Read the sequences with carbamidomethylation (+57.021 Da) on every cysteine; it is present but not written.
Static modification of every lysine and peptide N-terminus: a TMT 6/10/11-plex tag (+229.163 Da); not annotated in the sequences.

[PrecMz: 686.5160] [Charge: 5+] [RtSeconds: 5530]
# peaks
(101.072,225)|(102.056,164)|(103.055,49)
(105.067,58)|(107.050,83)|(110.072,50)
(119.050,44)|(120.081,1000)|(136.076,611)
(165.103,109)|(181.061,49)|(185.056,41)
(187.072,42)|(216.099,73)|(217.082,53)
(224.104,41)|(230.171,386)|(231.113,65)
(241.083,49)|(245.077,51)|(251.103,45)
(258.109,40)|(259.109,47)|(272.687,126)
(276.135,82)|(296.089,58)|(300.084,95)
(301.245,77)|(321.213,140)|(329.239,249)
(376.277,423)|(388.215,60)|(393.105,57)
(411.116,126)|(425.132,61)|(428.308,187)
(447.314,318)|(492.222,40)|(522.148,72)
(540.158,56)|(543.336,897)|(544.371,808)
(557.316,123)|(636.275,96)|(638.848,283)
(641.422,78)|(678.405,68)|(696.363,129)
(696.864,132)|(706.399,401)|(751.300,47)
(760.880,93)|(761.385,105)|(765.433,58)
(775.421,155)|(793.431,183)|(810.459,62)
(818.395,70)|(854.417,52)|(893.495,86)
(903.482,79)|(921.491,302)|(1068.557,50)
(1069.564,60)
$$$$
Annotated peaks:
y1 +K: 376.277
y2 +A: 447.314
y3 +P: 544.371
y3²⁺: 272.687
y4 +P: 641.422
y4²⁺: 321.213
y9²⁺: 557.316
y10²⁺ +Y: 638.848
y11²⁺ +D: 696.363
y12²⁺ +E: 760.880
y13²⁺ +D: 818.395
b1 +V: 329.239
b2 +V: 428.308
b3 +D: 543.336
b4 +Y: 706.399
b5 +S: 793.431
b6 +Q: 921.491
b7 +F: 1068.557
b5-H2O: 775.421
b6-H2O: 903.482
a1: 301.245
a4: 678.405
a5: 765.433
a6: 893.495
internal DA: 187.072
internal SQ: 216.099
internal DE-CO: 217.082
internal DE: 245.077
internal YS: 251.103
internal QE: 258.109
internal QF: 276.135
internal DYGR: 492.222
imm(Q): 101.072
imm(E): 102.056
imm(F): 120.081
imm(Y): 136.076
whole tag: 230.171
y11²⁺ iso1: 696.864
y12²⁺ iso1: 761.385
b7 iso1: 1069.564
Top hit: VVDYSQFQES[Phospho]DDADEDYGRDSGPPAK (secure)
Formula: C138[13C]8H217N34[15N]2O57P; Theoretical neutral mass: 3427.5135 Da; Share of listed intensity explained: 85%; Cleavages seen: 16 of 25; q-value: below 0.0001; Precursor neutral mass: 3427.544 Da

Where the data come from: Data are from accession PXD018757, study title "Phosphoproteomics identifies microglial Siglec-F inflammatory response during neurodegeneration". The sample is from Mus musculus. Sample details: method: TMT labelled, phosphopeptide enrichment, LC-MS/MS. The digestion used trypsin. Frag. method: HCD.